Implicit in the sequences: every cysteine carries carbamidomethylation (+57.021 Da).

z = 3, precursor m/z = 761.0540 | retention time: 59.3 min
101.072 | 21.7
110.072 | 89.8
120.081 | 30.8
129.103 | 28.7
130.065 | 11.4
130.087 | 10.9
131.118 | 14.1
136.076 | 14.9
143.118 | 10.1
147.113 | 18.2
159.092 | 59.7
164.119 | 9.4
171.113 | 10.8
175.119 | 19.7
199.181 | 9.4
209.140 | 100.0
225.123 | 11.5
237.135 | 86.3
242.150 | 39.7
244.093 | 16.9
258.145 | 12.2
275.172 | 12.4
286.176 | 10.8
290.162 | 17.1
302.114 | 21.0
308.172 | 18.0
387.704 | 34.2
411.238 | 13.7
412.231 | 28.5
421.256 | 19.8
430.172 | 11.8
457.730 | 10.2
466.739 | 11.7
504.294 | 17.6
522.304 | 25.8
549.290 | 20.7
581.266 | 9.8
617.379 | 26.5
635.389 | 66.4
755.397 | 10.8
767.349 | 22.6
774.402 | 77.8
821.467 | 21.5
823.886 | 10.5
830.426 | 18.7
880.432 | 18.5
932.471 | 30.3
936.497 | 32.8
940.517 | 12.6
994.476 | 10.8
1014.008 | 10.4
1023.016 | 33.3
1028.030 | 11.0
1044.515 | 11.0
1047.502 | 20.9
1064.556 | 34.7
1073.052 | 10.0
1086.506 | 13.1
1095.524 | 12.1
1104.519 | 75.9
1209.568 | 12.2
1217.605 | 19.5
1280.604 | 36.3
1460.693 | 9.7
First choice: HVALTLWDQLGDGTPQHHQK
Probability: 0.99
PTMs: none; Monoisotopic mass: 2280.1400 Da; Explained intensity: 81%; Backbone bonds with an ion: 16 of 19; Source protein: Protein DOP1A (DOP1A, Q5JWR5); Position in protein: 873-892
Annotated peaks:
mz,ion
101.072,immonium Q
110.072,immonium H
129.103,y1-H2O
130.087,y1-NH3
143.118,internal VA-CO
147.113,y1
159.092,immonium W
171.113,internal VA
209.140,a2
237.135,b2
242.150,internal QL
244.093,internal DQ
258.145,y2-NH3
275.172,y2
286.176,internal ALT
290.162,b3-H2O
302.114,internal WD
308.172,b3
387.704,y6²⁺
411.238,b7²⁺
412.231,y3
421.256,b4
430.172,internal WDQ
457.730,y8-H2O²⁺
466.739,y8²⁺
504.294,b5-H2O
522.304,b5
549.290,y4
617.379,b6-H2O
635.389,b6
774.402,y6
821.467,b7
823.886,y14²⁺
880.432,y15²⁺
932.471,y8
936.497,b8
1014.008,y18-H2O²⁺
1023.016,y18²⁺
1047.502,y9
1064.556,b9
1086.506,y10-H2O
1104.519,y10
1217.605,y11
1460.693,y13

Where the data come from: Sampled organism(s): Homo sapiens. Enzyme used for proteolysis: trypsin. Peptides were fragmented with HCD.